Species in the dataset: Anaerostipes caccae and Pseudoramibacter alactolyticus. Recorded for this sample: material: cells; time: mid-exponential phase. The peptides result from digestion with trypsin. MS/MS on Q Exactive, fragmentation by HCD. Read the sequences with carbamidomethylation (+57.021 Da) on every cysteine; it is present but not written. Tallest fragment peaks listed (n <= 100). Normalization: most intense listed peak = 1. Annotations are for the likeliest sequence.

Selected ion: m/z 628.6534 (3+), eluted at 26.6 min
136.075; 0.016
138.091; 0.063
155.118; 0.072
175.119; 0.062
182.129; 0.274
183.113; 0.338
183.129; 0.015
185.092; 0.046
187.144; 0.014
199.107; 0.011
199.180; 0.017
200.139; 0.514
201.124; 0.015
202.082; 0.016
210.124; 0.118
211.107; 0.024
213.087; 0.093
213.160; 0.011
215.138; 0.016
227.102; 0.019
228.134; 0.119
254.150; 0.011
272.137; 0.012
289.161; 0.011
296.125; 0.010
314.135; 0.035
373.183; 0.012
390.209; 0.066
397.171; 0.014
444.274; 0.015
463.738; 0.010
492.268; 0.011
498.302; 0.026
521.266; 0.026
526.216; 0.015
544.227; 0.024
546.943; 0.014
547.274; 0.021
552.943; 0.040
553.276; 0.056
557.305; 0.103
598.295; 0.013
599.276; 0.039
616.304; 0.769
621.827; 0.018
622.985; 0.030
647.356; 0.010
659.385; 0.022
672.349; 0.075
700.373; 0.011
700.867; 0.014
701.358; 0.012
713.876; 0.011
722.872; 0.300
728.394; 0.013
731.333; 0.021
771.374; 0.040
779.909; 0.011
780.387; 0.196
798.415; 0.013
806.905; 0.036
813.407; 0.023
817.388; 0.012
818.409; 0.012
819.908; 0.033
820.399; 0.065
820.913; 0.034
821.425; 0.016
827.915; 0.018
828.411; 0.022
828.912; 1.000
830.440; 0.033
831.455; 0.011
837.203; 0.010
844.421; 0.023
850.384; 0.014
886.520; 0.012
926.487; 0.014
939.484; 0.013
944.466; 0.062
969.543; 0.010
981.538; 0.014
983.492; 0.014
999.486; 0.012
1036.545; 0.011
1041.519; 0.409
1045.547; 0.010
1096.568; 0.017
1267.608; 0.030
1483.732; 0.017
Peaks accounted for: 175.119 (y1), 185.092 (internal-PD-CO), 199.107 (internal-PE-CO), 200.139 (a2), 210.124 (b2-H2O), 211.107 (b2-NH3), 213.087 (internal-PD), 227.102 (internal-PE), 228.134 (b2), 272.137 (y2-NH3), 289.161 (y2), 296.125 (internal-PDT-H2O), 314.135 (internal-PDT), 373.183 (y3-NH3), 390.209 (y3), 498.302 (internal-IRID), 544.227 (internal-PDTTE), 552.943 (y14^3+), 553.276 (y14^3+ 13C), 557.305 (y9^2+), 598.295 (y5-H2O), 599.276 (y5-NH3), 616.304 (y5), 621.827 (y10^2+), 672.349 (y11^2+), 722.872 (y12^2+), 731.333 (y6), 771.374 (y13-H2O^2+), 780.387 (y13^2+), 819.908 (y14-H2O^2+), 820.399 (y14-NH3^2+), 828.912 (y14^2+), 844.421 (y7), 983.492 (y8-NH3), 1096.568 (y9-NH3)
Top candidate: QVPDTTEIRIDPETNR
Confidence: very high
Mods: none
Chemical formula: C78H130N24O30
Theoretical neutral mass: 1882.9385 Da
Error: -0.1 ppm
Matched intensity: 67%
Backbone bonds with an ion: 12 of 15
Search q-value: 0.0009
Protein: Electron transfer flavoprotein small subunit (etfB, E6MI06)
Species: Pseudoramibacter alactolyticus
Stretches of unproven order: Q1-V2, I8-R9, P12-E13